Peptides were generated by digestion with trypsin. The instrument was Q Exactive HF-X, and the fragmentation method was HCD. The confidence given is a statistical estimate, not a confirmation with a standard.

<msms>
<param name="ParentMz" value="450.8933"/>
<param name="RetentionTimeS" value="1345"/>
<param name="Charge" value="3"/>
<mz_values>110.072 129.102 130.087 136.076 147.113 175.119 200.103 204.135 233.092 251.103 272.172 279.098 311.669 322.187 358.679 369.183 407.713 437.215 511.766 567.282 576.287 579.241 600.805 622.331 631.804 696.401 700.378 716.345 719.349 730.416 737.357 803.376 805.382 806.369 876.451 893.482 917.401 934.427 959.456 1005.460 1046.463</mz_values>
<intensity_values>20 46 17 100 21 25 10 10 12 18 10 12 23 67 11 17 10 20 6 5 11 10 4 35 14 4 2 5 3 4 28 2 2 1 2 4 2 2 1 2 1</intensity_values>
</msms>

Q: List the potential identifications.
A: AQEEYERVQAK
Conf.: 0.99

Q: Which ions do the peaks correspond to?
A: y1-H2O 129.102, y1-NH3 130.087, Y immonium 136.076, y1 147.113, b2 200.103, y8++ 511.766, y9-H2O++ 567.282, y9++ 576.287, y10-NH3++ 631.804, y6 730.416, y7-NH3 876.451, y7 893.482, b8 1005.460
Likely interfering peptide: YDGKDFR, charge 2, m/z 450.71; its peaks: y1 175.119, b2 279.098, y2 322.187, y3 437.215, b5 579.241, y5 622.331, y6 737.357